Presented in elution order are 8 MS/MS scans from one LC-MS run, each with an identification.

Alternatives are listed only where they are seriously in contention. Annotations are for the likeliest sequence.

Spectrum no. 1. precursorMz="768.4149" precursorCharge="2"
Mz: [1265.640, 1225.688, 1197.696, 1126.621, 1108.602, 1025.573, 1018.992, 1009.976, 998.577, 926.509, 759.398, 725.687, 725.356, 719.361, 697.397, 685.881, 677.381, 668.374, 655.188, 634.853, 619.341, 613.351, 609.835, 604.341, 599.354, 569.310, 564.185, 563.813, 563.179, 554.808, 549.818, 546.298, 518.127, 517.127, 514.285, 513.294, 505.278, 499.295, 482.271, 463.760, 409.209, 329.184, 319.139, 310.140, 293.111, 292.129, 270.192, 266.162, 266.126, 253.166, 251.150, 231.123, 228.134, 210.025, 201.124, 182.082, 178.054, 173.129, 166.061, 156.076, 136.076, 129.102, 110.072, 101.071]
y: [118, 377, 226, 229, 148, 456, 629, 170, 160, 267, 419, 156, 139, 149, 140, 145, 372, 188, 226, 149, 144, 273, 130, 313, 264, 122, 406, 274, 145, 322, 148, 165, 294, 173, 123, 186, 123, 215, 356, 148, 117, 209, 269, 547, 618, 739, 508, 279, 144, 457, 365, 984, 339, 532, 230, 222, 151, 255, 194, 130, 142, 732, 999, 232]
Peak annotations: 101.071 -> immonium Q | 136.076 -> immonium Y | 173.129 -> int VT-CO | 182.082 -> y1 | 201.124 -> int VT | 228.134 -> int QV | 253.166 -> b2-NH3 | 270.192 -> b2 | 292.129 -> y2-H2O | 293.111 -> y2-NH3 | 310.140 -> y2 | 329.184 -> int TQV | 409.209 -> y3 | 463.760 -> b8++ | 482.271 -> b4 | 513.294 -> b9++ | 554.808 -> b10-H2O++ | 563.813 -> b10++ | 569.310 -> b5 | 604.341 -> b11-H2O++ | 613.351 -> b11++ | 668.374 -> b12-H2O++ | 677.381 -> b12++ | 697.397 -> b6 | 719.361 -> y6-H2O | 759.398 -> precursor-NH3++ | 926.509 -> b8 | 1025.573 -> b9 | 1108.602 -> b10-H2O | 1126.621 -> b10 | 1197.696 -> a11 | 1225.688 -> b11 | 1265.640 -> y11
Peptide: LRPDSKTQVTVQY picked at isotope +1
Est. probability: 99%
Calculated mass: 1533.8151 Da; Residues whose order the peaks leave open: L1-R2, P3-D4, T7-Q8

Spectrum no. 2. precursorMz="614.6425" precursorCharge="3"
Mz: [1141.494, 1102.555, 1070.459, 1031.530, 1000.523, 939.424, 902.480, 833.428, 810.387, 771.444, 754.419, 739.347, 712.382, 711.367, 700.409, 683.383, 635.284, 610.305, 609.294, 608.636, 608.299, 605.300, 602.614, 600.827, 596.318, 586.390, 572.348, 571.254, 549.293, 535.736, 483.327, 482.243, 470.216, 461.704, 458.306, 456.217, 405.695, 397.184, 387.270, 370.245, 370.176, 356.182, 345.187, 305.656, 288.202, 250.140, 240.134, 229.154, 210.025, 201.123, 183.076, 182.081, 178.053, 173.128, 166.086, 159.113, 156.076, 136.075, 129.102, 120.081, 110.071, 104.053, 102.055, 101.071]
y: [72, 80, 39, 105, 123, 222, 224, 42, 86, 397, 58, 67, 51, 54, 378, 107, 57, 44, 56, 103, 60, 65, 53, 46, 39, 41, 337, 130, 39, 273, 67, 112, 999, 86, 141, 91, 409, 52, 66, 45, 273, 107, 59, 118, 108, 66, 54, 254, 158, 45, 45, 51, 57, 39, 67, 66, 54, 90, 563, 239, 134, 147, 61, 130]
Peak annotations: 101.071 -> immonium Q | 102.055 -> immonium E | 104.053 -> immonium M | 110.071 -> immonium H | 288.202 -> y2 | 305.656 -> b5++ | 345.187 -> b3 | 370.176 -> b6++ | 370.245 -> y3-NH3 | 387.270 -> y3 | 397.184 -> b7-NH3++ | 405.695 -> b7++ | 458.306 -> y4 | 461.704 -> b8-NH3++ | 470.216 -> b8++ | 482.243 -> b4 | 535.736 -> b9++ | 571.254 -> b10++ | 572.348 -> y5 | 608.299 -> precursor-H2O+++ | 608.636 -> precursor-NH3+++ | 610.305 -> b5 | 635.284 -> b11++ | 683.383 -> y6-NH3 | 700.409 -> y6 | 739.347 -> b6 | 754.419 -> y7-NH3 | 771.444 -> y7 | 810.387 -> b7 | 902.480 -> y8 | 939.424 -> b8 | 1031.530 -> y9 | 1070.459 -> b9 | 1102.555 -> y10 | 1141.494 -> b10
Peptide: TSRHQEAEMAQNAVRL picked at isotope +1
Est. probability: 99%
Calculated mass: 1839.9010 Da; Taxon: Homo sapiens; Residues whose order the peaks leave open: T1-R3, R15-L16

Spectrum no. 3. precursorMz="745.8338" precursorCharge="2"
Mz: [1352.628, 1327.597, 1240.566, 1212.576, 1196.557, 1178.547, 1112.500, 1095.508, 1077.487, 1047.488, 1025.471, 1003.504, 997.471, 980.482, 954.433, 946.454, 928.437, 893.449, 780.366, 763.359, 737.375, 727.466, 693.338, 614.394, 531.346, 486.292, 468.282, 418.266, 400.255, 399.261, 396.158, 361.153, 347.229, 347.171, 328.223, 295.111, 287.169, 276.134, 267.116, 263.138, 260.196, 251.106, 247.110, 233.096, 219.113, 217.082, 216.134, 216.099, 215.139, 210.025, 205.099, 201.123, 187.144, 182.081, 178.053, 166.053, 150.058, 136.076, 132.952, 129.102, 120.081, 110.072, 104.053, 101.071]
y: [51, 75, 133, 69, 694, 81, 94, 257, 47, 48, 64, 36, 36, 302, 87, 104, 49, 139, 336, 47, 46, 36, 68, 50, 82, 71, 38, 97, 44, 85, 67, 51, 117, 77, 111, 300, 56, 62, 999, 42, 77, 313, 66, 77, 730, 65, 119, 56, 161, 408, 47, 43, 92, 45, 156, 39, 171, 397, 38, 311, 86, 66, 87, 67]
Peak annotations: 101.071 -> immonium Q | 104.053 -> immonium M | 136.076 -> immonium Y | 150.058 -> y1 | 201.123 -> int SI | 216.099 -> int SQ | 217.082 -> int TD | 233.096 -> y2-H2O | 251.106 -> y2 | 267.116 -> a2 | 295.111 -> b2 | 347.171 -> y6++ | 361.153 -> y3-H2O | 396.158 -> b3 | 693.338 -> y6 | 780.366 -> y7 | 893.449 -> y8 | 954.433 -> b8 | 980.482 -> y9 | 997.471 -> a9 | 1025.471 -> b9 | 1095.508 -> y10 | 1112.500 -> b10 | 1178.547 -> y11-H2O | 1196.557 -> y11 | 1240.566 -> b11 | 1327.597 -> y12
Peptide: YMTDSISRASQTM
Est. probability: 99%
Calculated mass: 1489.6541 Da; Taxon: Homo sapiens; Residues whose order the peaks leave open: none

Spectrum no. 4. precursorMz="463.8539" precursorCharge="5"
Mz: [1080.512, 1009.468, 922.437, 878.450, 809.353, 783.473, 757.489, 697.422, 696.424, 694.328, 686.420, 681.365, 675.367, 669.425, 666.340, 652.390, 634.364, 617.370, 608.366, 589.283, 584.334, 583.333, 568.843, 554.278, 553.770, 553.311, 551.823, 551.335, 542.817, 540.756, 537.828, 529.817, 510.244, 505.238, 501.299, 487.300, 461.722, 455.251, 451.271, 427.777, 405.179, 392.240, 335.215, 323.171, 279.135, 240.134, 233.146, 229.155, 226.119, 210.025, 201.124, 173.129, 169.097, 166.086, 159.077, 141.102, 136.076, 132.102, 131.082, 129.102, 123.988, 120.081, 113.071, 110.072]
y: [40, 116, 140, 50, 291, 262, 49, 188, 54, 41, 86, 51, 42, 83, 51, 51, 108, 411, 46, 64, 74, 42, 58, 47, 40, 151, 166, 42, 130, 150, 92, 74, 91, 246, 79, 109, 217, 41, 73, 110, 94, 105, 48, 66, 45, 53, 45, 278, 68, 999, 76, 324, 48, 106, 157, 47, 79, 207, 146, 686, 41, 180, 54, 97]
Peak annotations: 110.072 -> immonium H | 131.082 -> a2 | 132.102 -> y1 | 159.077 -> b2 | 323.171 -> int PPQ | 392.240 -> y7++ | 540.756 -> b10++ | 551.335 -> int PPRSI | 568.843 -> y10++ | 589.283 -> b11++ | 608.366 -> y11-H2O++ | 617.370 -> y11++ | 681.365 -> y18+++ | 686.420 -> y6 | 783.473 -> y7 | 1080.512 -> b10
Peptide: ASLGDRLHDDPPQKPPRSITL picked at isotope +2
Est. probability: 90%
Calculated mass: 2312.2237 Da; Taxon: Homo sapiens; Residues whose order the peaks leave open: A1-S2, G4-D10, P12-K14, P16-T20

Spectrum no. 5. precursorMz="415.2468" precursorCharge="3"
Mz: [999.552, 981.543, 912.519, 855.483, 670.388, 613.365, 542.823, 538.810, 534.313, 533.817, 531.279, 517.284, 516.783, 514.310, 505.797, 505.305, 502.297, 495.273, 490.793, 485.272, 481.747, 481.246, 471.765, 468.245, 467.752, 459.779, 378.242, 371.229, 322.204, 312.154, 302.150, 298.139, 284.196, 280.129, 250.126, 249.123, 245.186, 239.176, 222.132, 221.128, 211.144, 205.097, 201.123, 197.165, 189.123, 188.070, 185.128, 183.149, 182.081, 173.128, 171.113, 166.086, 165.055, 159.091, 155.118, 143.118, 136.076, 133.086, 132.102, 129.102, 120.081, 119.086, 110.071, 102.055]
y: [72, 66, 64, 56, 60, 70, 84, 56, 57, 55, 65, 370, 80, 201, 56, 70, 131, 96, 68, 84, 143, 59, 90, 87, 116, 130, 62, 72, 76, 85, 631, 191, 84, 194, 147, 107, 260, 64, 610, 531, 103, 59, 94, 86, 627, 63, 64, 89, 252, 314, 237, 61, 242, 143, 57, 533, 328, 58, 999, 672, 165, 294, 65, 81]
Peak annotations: 102.055 -> immonium E | 132.102 -> y1 | 171.113 -> y2-H2O | 189.123 -> y2 | 284.196 -> y3-H2O | 371.229 -> b3 | 468.245 -> b4-NH3 | 471.765 -> b8++ | 485.272 -> b4 | 613.365 -> b5 | 855.483 -> b7
Peptide: KIENKIESIGL
Est. probability: 99%
Calculated mass: 1242.7184 Da; Taxon: Homo sapiens; Residues whose order the peaks leave open: K1-E3, I6-E7

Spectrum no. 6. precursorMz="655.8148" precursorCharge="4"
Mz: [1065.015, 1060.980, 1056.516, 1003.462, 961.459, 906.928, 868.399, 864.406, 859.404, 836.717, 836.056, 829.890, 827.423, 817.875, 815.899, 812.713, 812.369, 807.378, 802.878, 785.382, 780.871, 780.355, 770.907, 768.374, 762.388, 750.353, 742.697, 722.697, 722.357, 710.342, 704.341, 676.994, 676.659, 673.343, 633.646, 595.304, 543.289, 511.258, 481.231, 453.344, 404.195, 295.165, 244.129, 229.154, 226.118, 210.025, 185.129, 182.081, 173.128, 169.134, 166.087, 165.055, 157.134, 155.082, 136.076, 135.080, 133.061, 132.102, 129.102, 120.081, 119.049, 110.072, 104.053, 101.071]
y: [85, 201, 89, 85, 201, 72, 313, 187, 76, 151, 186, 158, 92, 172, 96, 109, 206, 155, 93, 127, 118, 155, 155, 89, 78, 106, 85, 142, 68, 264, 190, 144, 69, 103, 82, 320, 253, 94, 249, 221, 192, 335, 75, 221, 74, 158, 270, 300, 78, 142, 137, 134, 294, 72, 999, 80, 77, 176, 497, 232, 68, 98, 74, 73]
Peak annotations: 120.081 -> immonium F | 132.102 -> y1 | 155.082 -> int PG | 157.134 -> a2 | 185.129 -> b2 | 244.129 -> int DK | 404.195 -> y6++ | 481.231 -> y8++ | 595.304 -> y4 | 673.343 -> y11++ | 750.353 -> y19+++ | 780.355 -> b14++ | 785.382 -> b8 | 807.378 -> y6 | 812.369 -> y21+++ | 817.875 -> y13++ | 829.890 -> b15++ | 836.056 -> y22+++ | 859.404 -> y14-H2O++ | 864.406 -> y7 | 868.399 -> y14++ | 906.928 -> b17++ | 961.459 -> y8 | 1003.462 -> y17++ | 1060.980 -> y18++
Peptide: LAADKDGNVTC(cam)EREVPGPDC(cam)RFL picked at isotope +1
Est. probability: 99%
Calculated mass: 2618.2217 Da; Taxon: Homo sapiens; Residues whose order the peaks leave open: A3-D4, G7-N8, C11-E12, R13-E14, P18-D19, C20-F22

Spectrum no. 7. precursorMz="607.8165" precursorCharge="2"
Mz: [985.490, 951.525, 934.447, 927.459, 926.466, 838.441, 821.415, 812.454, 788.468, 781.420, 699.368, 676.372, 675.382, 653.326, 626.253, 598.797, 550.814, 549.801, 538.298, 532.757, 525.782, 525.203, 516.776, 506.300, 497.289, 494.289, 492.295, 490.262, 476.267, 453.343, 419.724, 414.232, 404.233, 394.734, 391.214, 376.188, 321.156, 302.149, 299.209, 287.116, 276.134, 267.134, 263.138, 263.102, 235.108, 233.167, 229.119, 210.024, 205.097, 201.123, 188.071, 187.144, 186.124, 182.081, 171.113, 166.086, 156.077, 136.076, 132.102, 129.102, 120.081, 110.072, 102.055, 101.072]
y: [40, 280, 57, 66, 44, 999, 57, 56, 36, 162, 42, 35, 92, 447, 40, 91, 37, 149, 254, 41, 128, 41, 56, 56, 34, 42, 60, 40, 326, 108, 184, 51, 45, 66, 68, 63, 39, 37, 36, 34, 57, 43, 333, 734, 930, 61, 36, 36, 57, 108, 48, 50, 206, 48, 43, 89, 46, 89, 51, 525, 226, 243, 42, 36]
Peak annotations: 120.081 -> immonium F | 136.076 -> immonium Y | 171.113 -> int LG | 182.081 -> y1 | 186.124 -> int GK | 201.123 -> int SI | 235.108 -> a2 | 263.102 -> b2 | 299.209 -> int LGK | 321.156 -> y2-NH3 | 376.188 -> b3 | 391.214 -> y6++ | 414.232 -> int LGKD | 419.724 -> y7++ | 476.267 -> y8++ | 516.776 -> b9++ | 538.298 -> y4 | 549.801 -> y9++ | 598.797 -> precursor-NH3++ | 653.326 -> y5 | 781.420 -> y6 | 821.415 -> y7-NH3 | 838.441 -> y7 | 951.525 -> y8
Peptide: DFLGKDSIRY picked at isotope +1
Est. probability: 99%
Calculated mass: 1212.6139 Da; Taxon: Homo sapiens; Residues whose order the peaks leave open: S7-R9

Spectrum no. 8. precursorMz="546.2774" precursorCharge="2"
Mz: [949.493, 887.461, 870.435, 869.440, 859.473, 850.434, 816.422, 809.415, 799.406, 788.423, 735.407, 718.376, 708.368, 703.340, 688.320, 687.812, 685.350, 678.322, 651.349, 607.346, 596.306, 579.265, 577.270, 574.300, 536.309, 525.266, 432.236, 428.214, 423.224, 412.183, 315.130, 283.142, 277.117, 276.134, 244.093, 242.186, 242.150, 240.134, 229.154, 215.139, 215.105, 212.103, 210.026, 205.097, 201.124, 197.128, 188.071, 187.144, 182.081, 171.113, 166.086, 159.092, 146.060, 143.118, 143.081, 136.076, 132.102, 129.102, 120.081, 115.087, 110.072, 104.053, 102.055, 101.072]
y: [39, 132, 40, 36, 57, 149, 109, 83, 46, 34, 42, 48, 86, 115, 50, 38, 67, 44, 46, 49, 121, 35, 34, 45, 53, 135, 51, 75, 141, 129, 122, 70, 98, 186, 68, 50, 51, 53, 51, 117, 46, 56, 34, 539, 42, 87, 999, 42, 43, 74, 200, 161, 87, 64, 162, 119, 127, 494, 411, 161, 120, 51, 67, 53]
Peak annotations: 102.055 -> immonium E | 136.076 -> immonium Y | 159.092 -> immonium W | 205.097 -> y1 | 276.134 -> y2 | 283.142 -> int PNA | 315.130 -> int NAE | 412.183 -> int PNAE | 428.214 -> int NAEL | 525.266 -> int PNAEL | 574.300 -> b5 | 596.306 -> int PNAELA | 703.340 -> b6 | 799.406 -> b7-NH3 | 816.422 -> b7 | 859.473 -> a8 | 870.435 -> b8-NH3 | 887.461 -> b8
Peptide: KYPNAELAW
Est. probability: 99%
Calculated mass: 1090.5447 Da; Taxon: Homo sapiens; Residues whose order the peaks leave open: K1-A5

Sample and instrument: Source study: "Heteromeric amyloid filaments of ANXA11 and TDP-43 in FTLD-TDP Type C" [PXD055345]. Sample from Homo sapiens. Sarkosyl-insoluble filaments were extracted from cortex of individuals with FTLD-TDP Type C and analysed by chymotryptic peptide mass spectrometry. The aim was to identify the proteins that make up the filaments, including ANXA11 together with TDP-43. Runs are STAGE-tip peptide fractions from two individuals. Recorded for this sample: material: prefrontal cortex, sarkosyl-insoluble filament extract; clinical group: FTLD-TDP type C; extract: sarkosyl-insoluble, chymotrypsin digest; fraction: 3. Proteolysis was carried out with chymotrypsin. Recorded with HCD fragmentation (instrument: Q Exactive Plus).